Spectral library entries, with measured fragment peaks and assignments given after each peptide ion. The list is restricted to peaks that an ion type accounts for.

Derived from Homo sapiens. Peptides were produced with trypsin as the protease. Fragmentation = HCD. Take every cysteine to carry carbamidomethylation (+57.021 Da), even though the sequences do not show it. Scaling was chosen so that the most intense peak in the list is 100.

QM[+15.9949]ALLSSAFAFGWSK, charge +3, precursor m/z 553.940
120.081 100 (imm. F)
129.103 3 (y1-H2O)
159.092 5 (imm. W)
191.118 7 (internal AF-CO)
219.113 7 (internal AF)
234.145 15 (y2)
330.112 6 (b3-NH3)
443.195 6 (b4-NH3)
460.221 4 (b4)
477.247 28 (y4)
573.309 8 (b5)
624.315 56 (y5)
695.351 41 (y6)
729.362 8 (b7-H2O)
800.395 7 (b8-H2O)
818.415 17 (b8)
842.419 34 (y7)
Est. probability: 0.90

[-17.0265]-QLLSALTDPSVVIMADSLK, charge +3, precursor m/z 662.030
147.113 10 (y1)
157.134 8 (internal AL-CO)
159.077 5 (internal SA)
167.082 11 (internal PS-H2O)
173.129 10 (internal LS-CO)
183.113 24 (internal LS-H2O)
185.092 14 (internal PS)
185.129 8 (internal AL)
185.165 13 (internal VI-CO)
197.129 14 (a2)
201.124 8 (internal LS)
213.160 7 (internal VI)
215.139 6 (internal LT)
225.124 6 (b2)
254.150 5 (internal LSA-H2O)
260.197 6 (y2)
266.150 16 (internal PSV-H2O)
272.161 8 (internal LSA)
274.104 5 (internal ADS)
284.161 17 (internal PSV)
310.213 13 (a3)
312.155 8 (internal LTD-H2O)
318.112 6 (internal MAD)
330.166 6 (internal LTD)
338.208 44 (b3)
347.229 23 (y3)
373.209 5 (internal SALT)
383.231 14 (internal PSVV)
397.246 6 (a4)
405.145 6 (internal MADS)
407.229 85 (b4-H2O)
425.240 27 (b4)
462.256 19 (y4)
478.266 66 (b5-H2O)
496.274 25 (b5)
533.294 47 (y5)
580.324 22 (y11++)
609.361 17 (b6)
664.334 100 (y6)
692.398 7 (b7-H2O)
710.409 10 (b7)
777.418 96 (y7)
807.426 8 (b8-H2O)
876.486 80 (y8)
975.556 19 (y9)
1062.587 15 (y10)
1159.641 39 (y11)
1274.667 10 (y12)
1375.719 6 (y13)
Est. probability: 0.99

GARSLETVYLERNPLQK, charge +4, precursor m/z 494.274
101.071 7 (a2)
102.055 12 (imm. E)
129.102 10 (y1-H2O)
130.086 5 (y1-NH3)
136.076 27 (imm. Y)
147.113 18 (y1)
173.128 18 (internal SL-CO)
201.123 6 (internal SL)
257.161 11 (y2-H2O)
258.144 10 (y2-NH3)
275.171 10 (y2)
349.187 5 (b7-H2O++)
358.190 11 (b7++)
372.202 4 (b4)
387.554 5 (y9+++)
442.750 15 (y7++)
457.289 9 (a5)
485.281 24 (b5)
489.769 8 (precursor-H2O++++)
499.292 29 (y8++)
572.314 10 (y9-NH3++)
580.824 100 (y9++)
614.325 33 (b6)
630.357 25 (y10++)
680.882 24 (y11++)
697.361 19 (b7-H2O)
715.375 35 (b7)
814.445 10 (b8)
Est. probability: 0.99

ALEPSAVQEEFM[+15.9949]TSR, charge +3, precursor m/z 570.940
120.081 31 (imm. F)
157.134 100 (a2)
158.093 5 (y1-NH3)
159.077 4 (internal SA)
167.081 16 (internal PS-H2O)
175.120 21 (y1)
185.092 11 (internal PS)
185.129 49 (b2)
215.140 4 (internal LE-CO)
228.135 4 (internal VQ)
238.119 19 (internal PSA-H2O)
240.097 5 (internal QE-H2O)
243.134 4 (internal LE)
256.129 25 (internal PSA)
258.108 6 (internal QE)
262.151 11 (y2)
314.172 5 (b3)
355.197 14 (internal PSAV)
363.200 35 (y3)
446.236 22 (y4-CH4SO)
510.237 23 (y4)
513.225 6 (y8-H2O++)
551.284 10 (b6-H2O)
569.294 15 (b6)
593.307 39 (y5-CH4SO)
612.299 4 (internal PSAVQE)
657.304 32 (y5)
668.364 6 (b7)
699.317 4 (y12++)
722.346 23 (y6-CH4SO)
786.342 14 (y6)
851.392 26 (y7-CH4SO)
915.386 22 (y7)
979.451 17 (y8-CH4SO)
1025.444 6 (y8-H2O)
1043.450 12 (y8)
Est. probability: 0.99

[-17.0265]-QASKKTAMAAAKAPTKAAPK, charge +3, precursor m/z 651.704
104.053 3 (imm. M)
129.102 100 (y1-H2O)
130.086 3 (y1-NH3)
147.113 10 (y1)
169.097 4 (internal AP)
200.139 12 (internal AK)
203.086 3 (internal AM)
216.135 13 (internal SK)
226.156 12 (y2-H2O)
240.132 3 (internal AAP)
244.166 33 (y2)
315.202 3 (y3)
327.204 5 (internal PTK)
356.722 11 (y7++)
386.239 5 (y4)
392.239 4 (y8++)
469.278 19 (internal PTKAA)
477.240 3 (b10-H2O++)
526.292 6 (b5)
585.817 8 (b12++)
612.331 10 (b13-H2O++)
621.335 18 (b13++)
621.838 19 (b13++ isotope)
627.350 9 (b6)
645.707 3 (precursor-H2O+++)
698.375 3 (b7)
712.436 44 (y7)
714.403 9 (y15++)
778.453 4 (y16++)
783.469 27 (y8)
829.418 3 (b8)
855.468 8 (b18++)
911.571 7 (y9)
971.494 5 (b10)
982.603 3 (y10)
1042.531 13 (b11)
Est. probability: 0.99